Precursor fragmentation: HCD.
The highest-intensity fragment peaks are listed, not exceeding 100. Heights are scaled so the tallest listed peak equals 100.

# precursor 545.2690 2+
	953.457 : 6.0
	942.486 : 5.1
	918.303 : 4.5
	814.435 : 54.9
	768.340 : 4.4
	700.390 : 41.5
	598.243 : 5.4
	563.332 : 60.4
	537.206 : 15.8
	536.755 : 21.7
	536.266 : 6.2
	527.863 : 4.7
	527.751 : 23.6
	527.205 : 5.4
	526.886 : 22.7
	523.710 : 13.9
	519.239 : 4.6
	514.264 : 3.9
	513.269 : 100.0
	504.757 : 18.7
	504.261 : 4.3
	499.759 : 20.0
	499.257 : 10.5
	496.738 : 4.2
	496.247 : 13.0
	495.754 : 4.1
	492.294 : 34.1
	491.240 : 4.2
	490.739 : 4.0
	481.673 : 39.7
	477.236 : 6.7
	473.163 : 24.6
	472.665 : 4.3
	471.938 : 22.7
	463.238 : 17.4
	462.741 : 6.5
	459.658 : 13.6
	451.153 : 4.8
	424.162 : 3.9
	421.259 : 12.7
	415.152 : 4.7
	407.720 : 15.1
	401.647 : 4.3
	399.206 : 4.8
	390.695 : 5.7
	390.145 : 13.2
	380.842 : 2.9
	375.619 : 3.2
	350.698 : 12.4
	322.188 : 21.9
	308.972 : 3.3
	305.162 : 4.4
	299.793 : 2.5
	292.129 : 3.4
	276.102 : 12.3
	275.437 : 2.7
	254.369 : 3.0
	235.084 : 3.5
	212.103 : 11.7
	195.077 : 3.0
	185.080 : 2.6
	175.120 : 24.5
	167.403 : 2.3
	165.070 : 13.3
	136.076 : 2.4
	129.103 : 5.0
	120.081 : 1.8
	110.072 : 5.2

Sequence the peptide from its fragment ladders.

At charge 2+, a precursor m/z of 545.2690 gives a neutral mass of 1088.523 Da.

We read the y series from the C-terminus, starting from water plus a proton (19.018):
y1 175.120: +156.102 = R
y2 322.188: +147.068 = F
y3 421.259: +99.071 = V
y4 492.294: +71.035 = A
y5 563.332: +71.038 = A
y6 700.390: +137.058 = H
y7 814.435: +114.045 = N
y8 942.486: +128.051 = Q
Spacing between the final y ion and MH+: 147.04 = M(+15.99)

In the b series, reading runs from the N-terminus and begins at a proton (1.007):
b2 276.102: +275.095 = a gap, perhaps M(+15.99) + Q
b3 390.145: +114.043 = N
b4 527.205: +137.060 = H
b5 598.243: +71.038 = A

The match is M(ox)QNHAAVFR (calculated mass 1088.519 Da).

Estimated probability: 99%
What each peak is: 110.072 [Imm-H] | 120.081 [Imm-F] | 175.120 [y1] | 212.103 [b2-CH4SO] | 276.102 [b2] | 305.162 [y2-NH3] | 322.188 [y2] | 350.698 [y6²⁺] | 390.145 [b3] | 399.206 [y7-NH3²⁺] | 407.720 [y7²⁺] | 421.259 [y3] | 463.238 [y8-NH3²⁺] | 492.294 [y4] | 513.269 [precursor-CH4SO²⁺] | 527.205 [b4] | 536.266 [precursor-H2O²⁺] | 536.755 [precursor-NH3²⁺] | 563.332 [y5] | 598.243 [b5] | 700.390 [y6] | 814.435 [y7] | 942.486 [y8]